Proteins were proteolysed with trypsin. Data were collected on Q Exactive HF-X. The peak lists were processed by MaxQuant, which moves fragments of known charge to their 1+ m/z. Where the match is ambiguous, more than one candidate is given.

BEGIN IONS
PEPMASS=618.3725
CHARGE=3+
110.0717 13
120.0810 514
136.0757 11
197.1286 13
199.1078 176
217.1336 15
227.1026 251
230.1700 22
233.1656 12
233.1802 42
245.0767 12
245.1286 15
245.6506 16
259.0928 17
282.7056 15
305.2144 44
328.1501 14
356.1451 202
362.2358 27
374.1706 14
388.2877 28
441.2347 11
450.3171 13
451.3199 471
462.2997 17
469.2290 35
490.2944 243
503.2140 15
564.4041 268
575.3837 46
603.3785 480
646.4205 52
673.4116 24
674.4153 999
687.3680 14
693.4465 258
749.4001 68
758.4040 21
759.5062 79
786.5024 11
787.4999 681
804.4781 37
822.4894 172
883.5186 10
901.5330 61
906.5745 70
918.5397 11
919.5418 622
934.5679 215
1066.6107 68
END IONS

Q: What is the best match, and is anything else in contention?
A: [TMTpro]-GQLALFPEELK[TMTpro]
Est. probability: 0.99

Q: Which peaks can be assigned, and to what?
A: 120.0810 imm(F), 199.1078 int(PE-CO), 217.1336 int(FP-CO), 227.1026 int(PE), 245.1286 int(FP), 259.0928 int(EE), 282.7056 y2^2, 305.2144 tag ion, 356.1451 int(PEE), 362.2358 b1, 374.1706 int(FPE), 451.3199 y1, 462.2997 a2, 469.2290 int(PEEL), 490.2944 b2, 503.2140 int(FPEE), 564.4041 y2, 575.3837 a3, 603.3785 b3, 646.4205 a4, 673.4116 y9-H2O^2, 674.4153 b4, 693.4465 y3, 759.5062 a5, 787.4999 b5, 804.4781 y4-H2O, 822.4894 y4, 901.5330 y5-H2O, 906.5745 a6, 919.5418 y5, 934.5679 b6, 1066.6107 y6

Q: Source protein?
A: Apolipoprotein A-IV (APOA4, A0A9F2NPR4), residues 200 to 210.